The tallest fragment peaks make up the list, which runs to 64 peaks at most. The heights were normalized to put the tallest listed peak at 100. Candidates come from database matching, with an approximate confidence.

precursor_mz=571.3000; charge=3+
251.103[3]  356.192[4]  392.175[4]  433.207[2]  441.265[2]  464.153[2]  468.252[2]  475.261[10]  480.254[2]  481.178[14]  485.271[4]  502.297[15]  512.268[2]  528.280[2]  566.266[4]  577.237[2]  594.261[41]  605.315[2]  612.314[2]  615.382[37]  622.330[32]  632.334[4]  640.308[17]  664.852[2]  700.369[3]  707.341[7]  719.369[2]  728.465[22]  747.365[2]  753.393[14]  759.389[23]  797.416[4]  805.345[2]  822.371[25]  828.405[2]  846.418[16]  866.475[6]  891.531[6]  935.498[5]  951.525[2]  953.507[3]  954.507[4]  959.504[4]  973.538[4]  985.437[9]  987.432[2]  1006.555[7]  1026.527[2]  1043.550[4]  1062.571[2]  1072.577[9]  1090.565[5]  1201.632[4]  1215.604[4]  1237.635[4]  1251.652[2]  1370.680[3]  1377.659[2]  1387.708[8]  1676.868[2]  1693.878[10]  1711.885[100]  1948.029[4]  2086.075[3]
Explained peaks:
- y4, 475.261
- y5 +F, 622.330
- y6 +H, 759.389
- y7 +S, 846.418
- y8 +L, 959.504
- y8^2, 480.254
- y10 +EL, 1201.632
- y11 +W, 1387.708
- b5, 640.308
- b6 +L, 753.393
- b7 +L, 866.475
- b8 +S, 953.507
- b9 +H, 1090.565
- b10 +F, 1237.635
- y7-H2O, 828.405
- y9-NH3^2, 528.280
- y11-NH3, 1370.680
- b8-H2O, 935.498
- a5, 612.314
- a9, 1062.571
- precursor, 1711.885
Match: QT[-18.0106]LWELLSHFAQTR (prob. 0.85) or anything else (prob. 0.15)
Molecular formula: C79H118N22O21
Precursor error: -3.5 ppm
Intensity explained: 48%
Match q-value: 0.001
Protein's organism: Mus musculus
Precursor neutral mass: 1710.878 Da
Residues whose order the peaks leave open: Q1-L3, A11-R14

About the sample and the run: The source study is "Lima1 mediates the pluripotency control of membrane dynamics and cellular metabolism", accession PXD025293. Source species: Mus musculus. Recorded for this sample: treatment: proximity-dependent biotinylation of Lima1 interactors; extract: anti-biotin antibody enrichment of biotinylated peptides. Protease for the digest: trypsin. The mass spectrometer was timsTOF Pro. Fragments with a clear isotope pattern were recalculated as singly charged ions.